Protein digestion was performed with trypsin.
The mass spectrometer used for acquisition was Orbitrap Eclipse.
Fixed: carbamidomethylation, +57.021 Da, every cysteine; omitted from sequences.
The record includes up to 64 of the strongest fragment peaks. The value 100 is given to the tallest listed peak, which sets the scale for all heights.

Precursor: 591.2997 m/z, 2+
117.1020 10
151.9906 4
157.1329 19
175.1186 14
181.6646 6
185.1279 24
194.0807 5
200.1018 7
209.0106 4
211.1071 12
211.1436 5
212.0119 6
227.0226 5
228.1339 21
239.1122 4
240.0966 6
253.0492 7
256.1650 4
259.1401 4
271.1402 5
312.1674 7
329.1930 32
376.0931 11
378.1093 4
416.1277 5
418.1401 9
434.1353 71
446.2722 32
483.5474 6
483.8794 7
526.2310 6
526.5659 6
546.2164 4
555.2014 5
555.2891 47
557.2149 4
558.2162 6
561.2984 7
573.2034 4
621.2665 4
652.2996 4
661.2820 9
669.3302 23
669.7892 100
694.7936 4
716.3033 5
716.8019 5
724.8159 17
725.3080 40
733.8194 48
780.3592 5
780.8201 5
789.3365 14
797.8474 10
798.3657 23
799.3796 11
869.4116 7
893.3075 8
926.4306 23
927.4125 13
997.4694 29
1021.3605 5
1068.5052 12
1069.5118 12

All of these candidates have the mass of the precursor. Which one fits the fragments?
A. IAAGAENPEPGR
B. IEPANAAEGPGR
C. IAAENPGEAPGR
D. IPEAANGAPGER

A, namely IAAGAENPEPGR. Matching b and y ions: 11 for A, 3 for B, 7 for C and 3 for D.

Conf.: 0.99
Fragment annotation: 157.1329 [a2], 175.1186 [y1], 185.1279 [b2], 200.1018 [internal AAG], 256.1650 [b3], 271.1402 [internal AAGA], 312.1674 [y3-NH3], 329.1930 [y3], 555.2891 [y5], 652.2996 [y6-NH3], 669.3302 [y6], 780.3592 [y7-H2O], 798.3657 [y7], 869.4116 [y8], 926.4306 [y9], 997.4694 [y10], 1068.5052 [y11], 1069.5118 [y11 M+1]